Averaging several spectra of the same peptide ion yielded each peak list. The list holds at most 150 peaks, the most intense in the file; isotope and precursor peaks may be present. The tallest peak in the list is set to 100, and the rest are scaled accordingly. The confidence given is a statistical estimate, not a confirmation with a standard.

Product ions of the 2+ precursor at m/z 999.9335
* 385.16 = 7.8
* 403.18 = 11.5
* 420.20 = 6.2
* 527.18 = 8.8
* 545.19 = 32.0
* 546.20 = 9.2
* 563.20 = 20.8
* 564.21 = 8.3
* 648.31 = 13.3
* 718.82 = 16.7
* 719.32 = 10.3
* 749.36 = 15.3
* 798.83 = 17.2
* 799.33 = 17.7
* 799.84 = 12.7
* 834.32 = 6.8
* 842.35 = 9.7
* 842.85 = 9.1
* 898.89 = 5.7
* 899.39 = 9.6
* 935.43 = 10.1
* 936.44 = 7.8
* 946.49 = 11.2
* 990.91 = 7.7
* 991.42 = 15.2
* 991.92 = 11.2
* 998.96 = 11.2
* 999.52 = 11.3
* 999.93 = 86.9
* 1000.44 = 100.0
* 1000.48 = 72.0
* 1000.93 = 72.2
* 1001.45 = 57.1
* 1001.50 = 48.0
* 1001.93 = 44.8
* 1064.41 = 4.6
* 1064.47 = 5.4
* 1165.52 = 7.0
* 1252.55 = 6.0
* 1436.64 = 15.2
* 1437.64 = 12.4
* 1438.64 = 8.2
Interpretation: DSLSC(cam)PSSTEWTSDGLEK (prob. 99%)
Modified residues: carbamidomethylation on C5; Elemental formula: C82H127N21O35S; Calculated monoisotopic mass: 1997.8524 Da; Intensity explained: 69%; Cleavages seen: 10 of 17; Order not fixed by the main ion series: D1-S2, P6-S7, S13-K18
Peak labels: 648.31 -> y6, 749.36 -> y7 +T, 935.43 -> y8 +W, 1064.47 -> y9 +E, 1165.52 -> y10 +T, 1252.55 -> y11 +S, 1436.64 -> y13 +PS, 718.82 -> y13++, 798.83 -> y14++ +C(cam), 842.35 -> y15++ +S, 898.89 -> y16++ +L, 403.18 -> b4, 563.20 -> b5 +C(cam), 834.32 -> b8 +PSS, 1064.41 -> b10 +TE, 385.16 -> b4-H2O, 545.19 -> b5-H2O, 990.91 -> parent-H2O++, 999.93 -> parent++, 546.20 -> b5-H2O 13C, 564.21 -> b5 13C, 719.32 -> y13++ 13C, 799.33 -> y14++ 13C, 799.84 -> y14++ 13C2, 842.85 -> y15++ 13C, 899.39 -> y16++ 13C, 936.44 -> y8 13C, 991.42 -> parent-H2O++ 13C, 991.92 -> parent-H2O++ 13C2, 1000.44 -> parent++ 13C, 1000.93 -> parent++ 13C2, 1437.64 -> y13 13C, 1438.64 -> y13 13C2

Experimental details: In terms of species, the sample is from Zea mays. The data were collected using CID fragmentation.